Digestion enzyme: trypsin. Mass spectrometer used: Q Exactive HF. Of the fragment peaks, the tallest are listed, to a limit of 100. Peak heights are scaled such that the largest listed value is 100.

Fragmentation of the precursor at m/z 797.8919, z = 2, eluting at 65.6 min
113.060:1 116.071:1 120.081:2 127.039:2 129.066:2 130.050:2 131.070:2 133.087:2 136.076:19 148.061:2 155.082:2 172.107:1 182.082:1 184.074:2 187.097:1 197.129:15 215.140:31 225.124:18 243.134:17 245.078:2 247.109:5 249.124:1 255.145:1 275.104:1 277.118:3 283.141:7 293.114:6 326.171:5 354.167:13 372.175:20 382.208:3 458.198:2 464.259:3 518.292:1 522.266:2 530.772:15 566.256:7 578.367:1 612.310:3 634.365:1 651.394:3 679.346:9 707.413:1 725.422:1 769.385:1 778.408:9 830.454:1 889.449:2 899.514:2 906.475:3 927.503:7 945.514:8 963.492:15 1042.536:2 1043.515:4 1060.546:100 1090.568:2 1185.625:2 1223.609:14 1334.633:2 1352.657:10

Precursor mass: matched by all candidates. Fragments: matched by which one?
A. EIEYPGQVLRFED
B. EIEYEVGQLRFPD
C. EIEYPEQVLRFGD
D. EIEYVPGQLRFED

Option A. b and y ions matched in the spectrum: 13 for A, 7 for B, 8 for C and 10 for D.

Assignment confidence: 99%
Peak assignments: 566.256 (y4), 679.346 (y5), 778.408 (y6), 906.475 (y7), 963.492 (y8), 1060.546 (y9), 530.772 (y9++), 1223.609 (y10), 612.310 (y10++), 1352.657 (y11), 243.134 (b2), 372.175 (b3), 1185.625 (b10), 245.078 (y2-H2O), 889.449 (y7-NH3), 1042.536 (y9-H2O), 1043.515 (y9-NH3), 522.266 (y9-NH3++), 1334.633 (y11-H2O), 225.124 (b2-H2O), 354.167 (b3-H2O), 215.140 (a2), 155.082 (internal PG), 249.124 (internal FE-CO), 275.104 (internal EY-H2O), 277.118 (internal FE), 283.141 (internal PGQ), 293.114 (internal EY), 382.208 (internal PGQV), 651.394 (internal PGQVLR), 120.081 (immonium F), 136.076 (immonium Y)